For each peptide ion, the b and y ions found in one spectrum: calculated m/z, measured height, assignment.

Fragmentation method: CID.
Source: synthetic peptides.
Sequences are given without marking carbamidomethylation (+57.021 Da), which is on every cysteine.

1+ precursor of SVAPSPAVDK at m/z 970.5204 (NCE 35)
1) 355.198:2 b4
2) 361.208:4 y3
3) 432.245:1 y4
4) 442.230:1 b5
5) 529.298:57 y5
6) 539.282:2 b6
7) 610.320:5 b7
8) 616.330:6 y6
9) 709.388:9 b8
10) 713.383:100 y7
11) 784.420:49 y8
12) 824.415:11 b9
13) 883.488:1 y9

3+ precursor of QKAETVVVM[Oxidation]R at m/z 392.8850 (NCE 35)
1) 129.084:2 b2²⁺
2) 161.581:1 y2²⁺
3) 175.119:2 y1
4) 211.115:12 y3²⁺
5) 229.124:1 b4²⁺
6) 257.161:1 b2
7) 260.649:71 y4²⁺
8) 279.648:4 b5²⁺
9) 310.183:8 y5²⁺
10) 322.154:22 y2
11) 328.198:1 b3
12) 329.182:47 b6²⁺
13) 360.707:10 y6²⁺
14) 378.716:38 b7²⁺
15) 421.223:81 y3
16) 425.229:1 y7²⁺
17) 428.250:7 b8²⁺
18) 457.241:3 b4
19) 460.747:1 y8²⁺
20) 501.768:2 b9²⁺
21) 520.291:100 y4
22) 558.288:7 b5
23) 619.360:3 y5
24) 657.357:31 b6
25) 720.407:1 y6
26) 756.425:5 b7
27) 855.493:1 b8
28) 920.487:1 y8

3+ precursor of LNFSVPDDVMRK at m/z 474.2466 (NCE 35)
1) 147.113:1 y1
2) 152.111:1 y2²⁺
3) 228.134:21 b2
4) 267.165:2 y4²⁺
5) 303.214:1 y2
6) 324.679:4 y5²⁺
7) 375.203:7 b3
8) 382.192:1 y6²⁺
9) 430.718:32 y7²⁺
10) 434.254:2 y3
11) 480.253:20 y8²⁺
12) 523.769:30 y9²⁺
13) 533.323:2 y4
14) 561.303:2 b5
15) 597.303:100 y10²⁺
16) 637.814:1 b11²⁺
17) 648.350:2 y5
18) 654.324:32 y11²⁺
19) 658.356:1 b6
20) 763.377:1 y6
21) 773.383:1 b7
22) 860.429:3 y7
23) 888.410:1 b8
24) 959.498:1 y8
25) 987.478:1 b9
26) 1046.530:1 y9

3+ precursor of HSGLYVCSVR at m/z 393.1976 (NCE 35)
1) 175.119:6 y1
2) 181.113:1 y3²⁺
3) 198.106:1 b4²⁺
4) 225.098:2 b2
5) 261.129:41 y4²⁺
6) 274.187:3 y2
7) 279.637:7 b5²⁺
8) 282.120:3 b3
9) 310.663:33 y5²⁺
10) 329.171:80 b6²⁺
11) 361.219:35 y3
12) 395.204:1 b4
13) 409.187:26 b7²⁺
14) 448.737:1 y7²⁺
15) 452.703:6 b8²⁺
16) 477.247:5 y8²⁺
17) 502.237:3 b9²⁺
18) 521.250:100 y4
19) 558.267:80 b5
20) 620.318:13 y5
21) 657.336:21 b6
22) 783.382:1 y6
23) 817.366:1 b7

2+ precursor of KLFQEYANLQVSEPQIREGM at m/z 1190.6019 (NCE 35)
1) 336.122:1 y3
2) 389.255:2 b3
3) 492.223:9 y4
4) 517.313:1 b4
5) 573.285:1 y10²⁺
6) 605.308:4 y5
7) 618.325:1 b10²⁺
8) 637.314:1 y11²⁺
9) 646.356:3 b5
10) 711.375:1 b12²⁺
11) 733.366:2 y6
12) 786.396:1 y14²⁺
13) 809.419:5 b6
14) 824.422:1 b14²⁺
15) 830.419:100 y7
16) 880.456:8 b7
17) 888.452:1 b15²⁺
18) 932.449:1 y16²⁺
19) 959.461:13 y8
20) 994.499:6 b8
21) 996.478:4 y17²⁺
22) 1023.044:6 b17²⁺
23) 1046.494:50 y9
24) 1107.583:14 b9
25) 1116.076:1 b19²⁺
26) 1126.554:3 y19²⁺
27) 1145.562:25 y10

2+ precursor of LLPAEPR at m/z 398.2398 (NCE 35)
1) 175.119:1 y1
2) 227.175:16 b2
3) 272.172:1 y2
4) 285.156:100 y5²⁺
5) 324.228:1 b3
6) 341.698:1 y6²⁺
7) 401.214:1 y3
8) 472.251:1 y4
9) 524.308:1 b5
10) 569.304:31 y5
11) 621.361:1 b6
12) 682.388:1 y6

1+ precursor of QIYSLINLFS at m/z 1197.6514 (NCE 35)
1) 366.202:1 y3
2) 480.245:1 y4
3) 593.329:2 y5
4) 605.329:3 b5
5) 706.413:1 y6
6) 718.413:8 b6
7) 793.445:3 y7
8) 832.456:12 b7
9) 945.540:49 b8
10) 956.509:3 y8
11) 1069.593:1 y9
12) 1092.609:100 b9

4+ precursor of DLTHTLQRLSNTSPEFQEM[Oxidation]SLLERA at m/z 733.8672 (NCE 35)
1) 229.118:2 b2
2) 234.116:1 b4²⁺
3) 246.156:9 y2
4) 301.187:1 y5²⁺
5) 330.166:2 b3
6) 341.182:2 b6²⁺
7) 360.205:1 b9³⁺
8) 375.199:19 y3
9) 389.216:1 b10³⁺
10) 405.211:5 b7²⁺
11) 418.221:4 y7²⁺
12) 427.230:2 b11³⁺
13) 467.225:2 b4
14) 482.742:4 y8²⁺
15) 483.262:6 b8²⁺
16) 488.283:48 y4
17) 522.274:5 b14³⁺
18) 546.771:5 y9²⁺
19) 565.288:7 b15³⁺
20) 568.273:5 b5
21) 583.320:8 b10²⁺
22) 601.367:17 y5
23) 620.306:19 y10²⁺
24) 640.341:15 b11²⁺
25) 656.997:25 b17³⁺
26) 681.357:22 b6
27) 684.827:15 y11²⁺
28) 688.399:28 y6
29) 700.012:31 b18³⁺
30) 734.381:1 b13²⁺
31) 751.371:3 y19³⁺
32) 776.869:5 y13²⁺
33) 778.034:10 b20³⁺
34) 782.908:5 b14²⁺
35) 809.415:2 b7
36) 815.729:26 b21³⁺
37) 822.748:6 y21³⁺
38) 827.393:10 y14²⁺
39) 835.434:18 y7
40) 847.429:100 b15²⁺
41) 853.423:44 b22³⁺
42) 868.434:6 y22³⁺
43) 884.415:8 y15²⁺
44) 896.438:45 b23³⁺
45) 920.963:39 b16²⁺
46) 927.931:9 y16²⁺
47) 948.471:19 b24³⁺
48) 964.477:21 y8
49) 965.516:16 b8
50) 984.992:43 b17²⁺
51) 1049.514:16 b18²⁺
52) 1062.523:1 y18²⁺
53) 1078.600:2 b9
54) 1092.535:4 y9
55) 1123.031:4 b19²⁺
56) 1126.552:1 y19²⁺
57) 1165.632:2 b10
58) 1166.547:10 b20²⁺
59) 1223.089:5 b21²⁺
60) 1233.618:1 y21²⁺
61) 1239.604:3 y10
62) 1279.631:2 b22²⁺
63) 1279.675:2 b11
64) 1302.148:1 y22²⁺
65) 1352.672:1 y23²⁺
66) 1368.646:1 y11
67) 1380.723:1 b12
68) 1467.755:1 b13
69) 1564.808:1 b14

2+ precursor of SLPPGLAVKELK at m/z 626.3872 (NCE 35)
1) 201.123:1 b2
2) 260.197:2 y2
3) 298.176:1 b3
4) 344.224:1 y6²⁺
5) 389.239:1 y3
6) 395.229:1 b4
7) 429.276:1 y8²⁺
8) 432.271:1 b9²⁺
9) 452.250:1 b5
10) 477.803:1 y9²⁺
11) 496.792:1 b10²⁺
12) 517.334:10 y4
13) 526.329:100 y10²⁺
14) 553.334:1 b11²⁺
15) 565.334:1 b6
16) 582.871:1 y11²⁺
17) 616.403:2 y5
18) 636.372:1 b7
19) 687.440:1 y6
20) 735.440:1 b8
21) 800.524:1 y7
22) 857.545:1 y8
23) 863.535:1 b9
24) 954.598:3 y9
25) 992.578:2 b10
26) 1051.651:3 y10
27) 1105.662:1 b11

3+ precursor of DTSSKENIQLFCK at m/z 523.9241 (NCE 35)
1) 147.113:1 y1
2) 217.082:11 b2
3) 260.124:1 b5²⁺
4) 284.152:1 y4²⁺
5) 304.114:1 b3
6) 307.143:2 y2
7) 348.181:9 y5²⁺
8) 391.146:1 b4
9) 404.723:4 y6²⁺
10) 438.209:13 b8²⁺
11) 454.212:19 y3
12) 461.744:1 y7²⁺
13) 502.238:24 b9²⁺
14) 519.241:1 b5
15) 558.780:11 b10²⁺
16) 567.296:29 y4
17) 590.313:4 y9²⁺
18) 632.314:2 b11²⁺
19) 633.829:10 y10²⁺
20) 648.284:1 b6
21) 677.345:100 y11²⁺
22) 695.354:19 y5
23) 712.330:4 b12²⁺
24) 727.869:1 y12²⁺
25) 762.326:6 b7
26) 808.439:1 y6
27) 875.411:5 b8
28) 1003.469:2 b9
29) 1051.524:1 y8
30) 1116.553:1 b10
31) 1263.622:1 b11

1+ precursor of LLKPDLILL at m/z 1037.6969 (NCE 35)
1) 355.270:1 b3
2) 358.270:1 y3
3) 452.323:1 b4
4) 471.354:1 y4
5) 567.350:39 b5
6) 586.381:1 y5
7) 680.434:42 b6
8) 683.434:36 y6
9) 793.518:100 b7
10) 811.529:25 y7
11) 906.602:87 b8
12) 924.613:3 y8